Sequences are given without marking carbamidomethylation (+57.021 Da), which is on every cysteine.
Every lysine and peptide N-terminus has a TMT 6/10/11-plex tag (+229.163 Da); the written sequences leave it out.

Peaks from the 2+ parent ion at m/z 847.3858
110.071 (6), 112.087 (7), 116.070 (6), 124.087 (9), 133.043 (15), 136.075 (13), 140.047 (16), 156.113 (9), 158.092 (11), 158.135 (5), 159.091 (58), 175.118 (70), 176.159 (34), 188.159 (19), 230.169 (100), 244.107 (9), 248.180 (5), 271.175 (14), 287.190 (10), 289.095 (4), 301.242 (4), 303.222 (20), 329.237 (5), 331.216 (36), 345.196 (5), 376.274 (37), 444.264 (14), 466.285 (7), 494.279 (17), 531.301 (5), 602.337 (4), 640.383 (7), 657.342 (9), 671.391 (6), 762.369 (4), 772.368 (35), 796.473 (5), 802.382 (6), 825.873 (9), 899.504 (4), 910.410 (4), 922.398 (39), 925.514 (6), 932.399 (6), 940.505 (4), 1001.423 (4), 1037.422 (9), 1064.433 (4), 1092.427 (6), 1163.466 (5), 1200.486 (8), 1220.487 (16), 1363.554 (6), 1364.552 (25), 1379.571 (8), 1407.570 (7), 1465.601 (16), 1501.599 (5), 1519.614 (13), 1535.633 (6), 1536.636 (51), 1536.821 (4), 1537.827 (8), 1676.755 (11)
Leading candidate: TYYDCCAGWLR
Confidence: 0.99
Could also be: none close
Modifications: only the fixed ones; Chemical formula: C72[13C]4H109N18[15N]O21S2; Monoisotopic mass: 1692.7591 Da; Intensity explained: 58%; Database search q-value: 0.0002
What each peak is: 230.169: intact tag; 175.118: y1; 159.091: immonium W; 922.398: y7; 331.216: b1; 772.368: b4; 303.222: a1; 494.279: b2; 1220.487: b8; 133.043: immonium C(cam); 271.175: y2-NH3; 136.075: immonium Y; 158.092: y1-NH3; 657.342: b3; 244.107: internal GW; 1037.422: y8; 1200.486: y9; 466.285: a2; 112.087: immonium R-NH3; 1363.554: y10; 1092.427: b6; 932.399: b5; 531.301: y4; 1163.466: b7; 602.337: y5; 1064.433: a6; 289.095: internal CAG; 762.369: y6

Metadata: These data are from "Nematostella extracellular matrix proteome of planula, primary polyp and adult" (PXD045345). This sample is of Nematostella vectensis origin. The protease used was trypsin. Tandem mass spectra were obtained on Q Exactive.